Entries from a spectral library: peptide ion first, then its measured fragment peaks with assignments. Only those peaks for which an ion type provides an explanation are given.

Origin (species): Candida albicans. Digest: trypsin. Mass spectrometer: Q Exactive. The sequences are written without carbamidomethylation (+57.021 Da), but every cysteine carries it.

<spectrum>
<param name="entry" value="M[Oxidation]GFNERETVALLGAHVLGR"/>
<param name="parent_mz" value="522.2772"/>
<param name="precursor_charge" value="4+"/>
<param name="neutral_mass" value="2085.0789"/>
<x>175.119 232.141 242.150 345.225 444.293 581.352 652.393 709.411 822.496 935.581 1087.521 1151.508 1200.603 1370.709 1578.805 1734.956 1882.031 1939.045</x>
<rel_int>57 57 77 297 484 692 194 999 679 211 480 78 300 190 84 232 98 198</rel_int>
<label>"y1" "y2" "int LGA" "y3" "y4" "y5" "y6" "y7" "y8" "y9" "b10-64" "b10" "b11-64" "b13-64" "b15-64" "y16" "y17" "y18"</label>
</spectrum>
Probability: 0.99